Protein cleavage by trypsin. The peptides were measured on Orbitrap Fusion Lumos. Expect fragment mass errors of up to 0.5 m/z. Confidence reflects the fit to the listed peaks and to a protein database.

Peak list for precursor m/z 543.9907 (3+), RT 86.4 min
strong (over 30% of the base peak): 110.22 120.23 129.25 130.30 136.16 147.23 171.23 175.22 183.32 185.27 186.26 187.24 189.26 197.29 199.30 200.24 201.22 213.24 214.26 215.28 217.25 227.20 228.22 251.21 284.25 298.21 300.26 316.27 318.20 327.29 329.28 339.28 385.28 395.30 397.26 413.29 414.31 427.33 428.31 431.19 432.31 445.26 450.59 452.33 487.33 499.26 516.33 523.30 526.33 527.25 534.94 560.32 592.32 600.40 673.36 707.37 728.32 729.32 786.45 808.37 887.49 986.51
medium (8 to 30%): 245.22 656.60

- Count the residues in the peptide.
  15 residues.

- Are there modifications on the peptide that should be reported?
  No, none.

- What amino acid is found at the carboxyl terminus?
  Lysine, i.e. K.

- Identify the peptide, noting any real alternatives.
  SETLNVVTLLGSLRK [very high]

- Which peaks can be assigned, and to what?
  b4 (431.19), y5 (560.32), y11^2+ (600.40), y12^2+ (656.60), y6 (673.36), y13^2+ (707.37), y7 (786.45), y8 (887.49), y9 (986.51)

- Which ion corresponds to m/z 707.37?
  m/z 707.37 corresponds to y13^2+, i.e. the last 13 residues (TLNVVTLLGSLRK), charge 2+.

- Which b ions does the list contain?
  b4.